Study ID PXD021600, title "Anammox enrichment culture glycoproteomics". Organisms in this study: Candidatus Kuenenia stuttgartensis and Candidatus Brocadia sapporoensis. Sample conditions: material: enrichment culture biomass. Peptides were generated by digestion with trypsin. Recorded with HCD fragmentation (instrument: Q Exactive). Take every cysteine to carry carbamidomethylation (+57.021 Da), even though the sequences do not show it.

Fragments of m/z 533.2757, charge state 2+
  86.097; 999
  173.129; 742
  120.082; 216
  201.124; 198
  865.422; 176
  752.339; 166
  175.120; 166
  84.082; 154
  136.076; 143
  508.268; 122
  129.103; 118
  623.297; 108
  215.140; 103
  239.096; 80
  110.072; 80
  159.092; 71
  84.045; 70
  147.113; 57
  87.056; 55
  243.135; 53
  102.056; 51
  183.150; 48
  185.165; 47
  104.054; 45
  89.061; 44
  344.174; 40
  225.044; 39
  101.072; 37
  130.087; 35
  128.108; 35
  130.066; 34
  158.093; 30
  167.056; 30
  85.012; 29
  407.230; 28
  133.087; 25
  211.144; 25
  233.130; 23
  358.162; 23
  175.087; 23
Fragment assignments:
- 84.045: imm. E-H2O
- 86.097: imm. L/I
- 102.056: imm. E
- 120.082: imm. F
- 158.093: y1-NH3
- 159.092: imm. W
- 173.129: a2
- 175.120: y1
- 201.124: b2
- 215.140: internal-IE-CO
- 243.135: internal-IE
- 344.174: y2-NH3
- 358.162: internal-IED
- 508.268: y3
- 623.297: y4
- 752.339: y5
- 865.422: y6
Putative peptide: SIIEDFWR
ID confidence: almost certain
Also possible: none found
PTMs: none
Molecular formula: C50H72N12O14
Calculated monoisotopic mass: 1064.5291 Da
Precursor mass error: +7.3 ppm
Cleavages seen: 5 of 7
Protein match: Threonine--tRNA ligase (thrS, Q1Q401)
Residues: 274-281
Protein's organism: Kuenenia stuttgartiensis
Neutral mass: 1064.537 Da